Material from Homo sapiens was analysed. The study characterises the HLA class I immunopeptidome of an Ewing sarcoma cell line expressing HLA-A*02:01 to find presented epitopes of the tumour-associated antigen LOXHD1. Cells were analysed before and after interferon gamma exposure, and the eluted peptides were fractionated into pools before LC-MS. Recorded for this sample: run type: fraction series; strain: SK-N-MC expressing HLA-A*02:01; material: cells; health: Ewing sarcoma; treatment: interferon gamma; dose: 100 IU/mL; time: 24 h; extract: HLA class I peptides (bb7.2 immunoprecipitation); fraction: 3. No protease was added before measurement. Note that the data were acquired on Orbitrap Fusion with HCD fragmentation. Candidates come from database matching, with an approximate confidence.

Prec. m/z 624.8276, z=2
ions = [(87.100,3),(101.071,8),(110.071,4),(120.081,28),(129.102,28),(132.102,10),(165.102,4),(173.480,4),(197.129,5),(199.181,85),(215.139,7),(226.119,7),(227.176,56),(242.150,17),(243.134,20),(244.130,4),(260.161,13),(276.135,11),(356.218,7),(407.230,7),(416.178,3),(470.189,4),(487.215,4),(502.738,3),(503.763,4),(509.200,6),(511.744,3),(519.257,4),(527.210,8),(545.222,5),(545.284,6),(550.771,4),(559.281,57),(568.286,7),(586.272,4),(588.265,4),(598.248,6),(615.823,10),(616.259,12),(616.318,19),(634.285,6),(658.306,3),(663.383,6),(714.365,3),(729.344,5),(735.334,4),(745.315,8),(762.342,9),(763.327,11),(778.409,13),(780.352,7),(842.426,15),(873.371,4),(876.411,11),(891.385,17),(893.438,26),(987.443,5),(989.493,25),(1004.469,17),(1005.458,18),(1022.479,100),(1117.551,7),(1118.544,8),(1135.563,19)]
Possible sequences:
1. ILEDDKGAFQL 99%
Modifications: none
Monoisotopic mass: 1247.6398 Da
Precursor mass error: +0.7 ppm
Matched intensity: 76%
Backbone bonds with an ion: 9 of 10
Source protein: F-box only protein 5 (FBXO5, Q9UKT4)
Position in protein: 284-294
Taxon: Homo sapiens
Order taken from the database: G7-A8
Labelled peaks:
132.102	y1
260.161	y2
407.230	y3
663.383	y6
778.409	y7
893.438	y8
1022.479	y9
511.744	y9(2+)
1135.563	y10
568.286	y10(2+)
227.176	b2
356.218	b3
586.272	b5
714.365	b6
842.426	b8
989.493	b9
1117.551	b10
559.281	b10(2+)
242.150	y2-H2O
243.134	y2-NH3
876.411	y8-NH3
1004.469	y9-H2O
1005.458	y9-NH3
502.738	y9-H2O(2+)
1118.544	y10-NH3
550.771	b10-NH3(2+)
199.181	a2
615.823	precursor-H2O(2+)
616.318	precursor-NH3(2+)
244.130	DK internal
276.135	FQ internal
416.178	DDKG internal
101.071	imm(Q)
120.081	imm(F)